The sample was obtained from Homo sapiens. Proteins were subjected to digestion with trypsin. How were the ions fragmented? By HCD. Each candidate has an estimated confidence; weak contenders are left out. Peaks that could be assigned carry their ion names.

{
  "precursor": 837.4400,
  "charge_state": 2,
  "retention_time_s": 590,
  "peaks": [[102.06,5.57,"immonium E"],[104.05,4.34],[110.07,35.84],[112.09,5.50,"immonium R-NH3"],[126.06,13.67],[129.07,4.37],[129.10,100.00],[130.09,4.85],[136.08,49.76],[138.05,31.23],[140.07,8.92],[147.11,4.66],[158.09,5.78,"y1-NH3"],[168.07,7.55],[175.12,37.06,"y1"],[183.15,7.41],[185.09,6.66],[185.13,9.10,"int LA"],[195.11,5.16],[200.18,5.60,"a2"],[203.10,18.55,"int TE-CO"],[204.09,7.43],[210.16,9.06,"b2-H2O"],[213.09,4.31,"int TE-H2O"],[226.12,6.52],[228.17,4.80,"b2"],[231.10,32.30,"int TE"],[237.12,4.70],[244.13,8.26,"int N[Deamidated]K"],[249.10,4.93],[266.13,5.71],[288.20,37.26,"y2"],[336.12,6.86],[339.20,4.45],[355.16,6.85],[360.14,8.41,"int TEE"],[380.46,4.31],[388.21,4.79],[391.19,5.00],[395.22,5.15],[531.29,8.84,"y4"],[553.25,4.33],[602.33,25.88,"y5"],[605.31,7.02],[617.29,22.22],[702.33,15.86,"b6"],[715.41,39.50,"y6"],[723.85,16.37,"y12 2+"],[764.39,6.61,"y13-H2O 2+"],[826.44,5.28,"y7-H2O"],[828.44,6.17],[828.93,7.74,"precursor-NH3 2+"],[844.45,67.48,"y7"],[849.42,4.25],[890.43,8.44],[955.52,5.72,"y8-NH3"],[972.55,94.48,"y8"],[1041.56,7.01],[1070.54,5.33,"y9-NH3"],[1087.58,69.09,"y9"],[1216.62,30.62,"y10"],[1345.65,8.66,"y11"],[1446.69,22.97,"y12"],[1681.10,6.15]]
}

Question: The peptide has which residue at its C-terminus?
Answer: R, that is, arginine.

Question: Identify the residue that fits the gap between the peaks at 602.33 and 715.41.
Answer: A difference of 113.08 is observed; it matches leucine or isoleucine (L/I), residue mass 113.08.

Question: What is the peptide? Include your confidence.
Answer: KVTEEN[Deamidated]KELANELR
Match probability: 99%
Other possibilities: nothing close

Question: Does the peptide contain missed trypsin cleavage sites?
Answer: 2, located after K1 and K7.

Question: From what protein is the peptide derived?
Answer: Thrombospondin-1 (THBS1, P07996), residues 300 to 313.

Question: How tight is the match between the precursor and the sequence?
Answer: The calculated value is m/z 837.4389, and the resulting error is +1.4 ppm.

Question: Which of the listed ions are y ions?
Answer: y1, y2, y4, y5, y6, y7, y8, y9, y10, y11 and y12.